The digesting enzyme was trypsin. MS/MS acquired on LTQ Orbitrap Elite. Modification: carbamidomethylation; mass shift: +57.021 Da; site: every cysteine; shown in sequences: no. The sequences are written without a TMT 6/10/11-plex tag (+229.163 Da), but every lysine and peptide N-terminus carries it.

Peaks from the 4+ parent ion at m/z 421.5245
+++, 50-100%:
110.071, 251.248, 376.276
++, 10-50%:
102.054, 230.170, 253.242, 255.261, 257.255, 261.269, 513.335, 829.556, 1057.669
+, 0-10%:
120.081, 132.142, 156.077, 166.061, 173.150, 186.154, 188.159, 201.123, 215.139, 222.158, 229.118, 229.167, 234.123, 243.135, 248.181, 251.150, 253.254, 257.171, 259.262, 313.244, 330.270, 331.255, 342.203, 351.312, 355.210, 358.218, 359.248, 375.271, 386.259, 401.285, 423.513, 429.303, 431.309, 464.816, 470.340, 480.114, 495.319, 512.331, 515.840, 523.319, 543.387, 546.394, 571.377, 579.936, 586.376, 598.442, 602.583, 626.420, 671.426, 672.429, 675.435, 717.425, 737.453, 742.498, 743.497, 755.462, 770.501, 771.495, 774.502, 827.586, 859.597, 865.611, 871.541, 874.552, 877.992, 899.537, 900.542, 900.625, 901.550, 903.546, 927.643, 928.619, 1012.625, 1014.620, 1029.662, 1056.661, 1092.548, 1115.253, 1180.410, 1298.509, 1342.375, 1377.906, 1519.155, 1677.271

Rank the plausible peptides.
1. KIEVELHK (confident)

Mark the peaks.
102.054 is E immonium, 110.071 is H immonium, 201.123 is internal-EV-CO, 215.139 is internal-IE-CO, 229.118 is internal-EV, 230.170 is whole tag, 243.135 is internal-IE, 251.150 is internal-LH, 257.171 is y2²⁺, 342.203 is internal-IEV, 359.248 is y1-NH3, 376.276 is y1, 464.816 is b4²⁺, 513.335 is y2, 626.420 is y3, 737.453 is y4-H2O, 755.462 is y4, 829.556 is b3, 900.625 is a4, 928.619 is b4, 1057.669 is b5

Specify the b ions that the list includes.
b3, b4 and b5.

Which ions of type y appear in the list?
y1, y2, y3 and y4.